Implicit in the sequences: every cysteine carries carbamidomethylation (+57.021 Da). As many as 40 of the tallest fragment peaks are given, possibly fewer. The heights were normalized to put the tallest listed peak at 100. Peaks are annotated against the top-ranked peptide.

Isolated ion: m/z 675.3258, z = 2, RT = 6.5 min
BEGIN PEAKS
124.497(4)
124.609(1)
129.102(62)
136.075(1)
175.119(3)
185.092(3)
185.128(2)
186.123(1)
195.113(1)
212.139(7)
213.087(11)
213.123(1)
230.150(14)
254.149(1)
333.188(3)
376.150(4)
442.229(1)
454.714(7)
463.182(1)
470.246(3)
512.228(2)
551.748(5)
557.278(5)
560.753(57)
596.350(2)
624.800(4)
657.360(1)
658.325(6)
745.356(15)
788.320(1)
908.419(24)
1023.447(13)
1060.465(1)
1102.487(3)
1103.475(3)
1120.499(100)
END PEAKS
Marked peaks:
175.12	y1
333.19	y3
470.25	y4
557.28	y5
658.33	y6
745.36	y7
908.42	y8
454.71	y8^2
1023.45	y9
512.23	y9^2
1120.50	y10
560.75	y10^2
624.80	y11^2
230.15	b2
442.23	b4
1102.49	y10-H2O
1103.48	y10-NH3
551.75	y10-H2O^2
212.14	b2-H2O
213.12	b2-NH3
185.09	internal PD-CO
213.09	internal PD
376.15	internal PDY
463.18	internal PDYS
136.08	imm. Y
Suggested sequence: TKPDYSTSHSAR (secure)
Modified residues: none; Molecular formula: C56H88N18O21; Error: -0.1 ppm; Bonds covered: 10 of 11; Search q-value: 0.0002; Organism: Homo sapiens; Order taken from the database: S10-A11

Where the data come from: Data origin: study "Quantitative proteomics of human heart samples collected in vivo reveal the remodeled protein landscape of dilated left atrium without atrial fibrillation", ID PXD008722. The sample was sourced from Homo sapiens. Experimental condition: material: right atrium biopsy; clinical group: mitral valve regurgitation; fraction: 12. Cleavage enzyme: trypsin. Instrument: Q Exactive; fragmentation: HCD.